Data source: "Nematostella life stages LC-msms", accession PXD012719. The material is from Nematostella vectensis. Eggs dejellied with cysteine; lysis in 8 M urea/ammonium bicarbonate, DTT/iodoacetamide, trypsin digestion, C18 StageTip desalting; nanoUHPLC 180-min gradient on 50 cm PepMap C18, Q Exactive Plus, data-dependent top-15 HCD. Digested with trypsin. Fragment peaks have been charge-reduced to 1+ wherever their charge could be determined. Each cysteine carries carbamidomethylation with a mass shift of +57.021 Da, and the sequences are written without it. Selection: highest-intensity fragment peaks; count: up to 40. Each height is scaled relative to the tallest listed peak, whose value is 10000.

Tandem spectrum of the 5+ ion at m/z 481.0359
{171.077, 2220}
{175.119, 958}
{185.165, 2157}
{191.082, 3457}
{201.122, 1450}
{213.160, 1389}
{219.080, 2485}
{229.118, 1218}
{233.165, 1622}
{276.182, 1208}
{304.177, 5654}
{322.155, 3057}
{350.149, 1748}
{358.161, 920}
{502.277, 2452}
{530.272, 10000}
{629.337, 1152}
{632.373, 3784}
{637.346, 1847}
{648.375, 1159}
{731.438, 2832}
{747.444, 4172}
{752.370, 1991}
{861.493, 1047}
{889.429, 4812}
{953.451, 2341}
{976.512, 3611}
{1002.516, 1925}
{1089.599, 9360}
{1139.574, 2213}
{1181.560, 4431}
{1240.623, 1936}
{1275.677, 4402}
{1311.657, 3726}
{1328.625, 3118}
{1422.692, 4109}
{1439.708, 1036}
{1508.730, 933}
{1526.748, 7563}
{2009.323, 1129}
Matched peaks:
175.119: y1 +R
637.346: y4 +WYL
752.370: y5 +D
889.429: y6 +H
1002.516: y7 +I
1139.574: y8 +H
1240.623: y9 +T
1311.657: y10 +A
1439.708: y11 +Q
1526.748: y12 +S
304.177: b2 +RF
530.272: b4 +PE
629.337: b5 +V
1422.692: y11-NH3
1508.730: y12-H2O
276.182: a2
502.277: a4
201.122: internal EV-CO
219.080: internal MS
229.118: internal EV
322.155: internal WY-CO
350.149: internal WY
Candidates, best first:
1. RFPEVDMSQATHIHDWYLR | firm, 99%
PTMs: none
Formula: C108H157N31O30S
Theoretical neutral mass: 2400.1433 Da
Cleavages seen: 13 of 18
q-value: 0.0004
Measured neutral mass: 2400.143 Da
Residues whose order the peaks leave open: R1-F2, P3-E4, D6-M7, W16-L18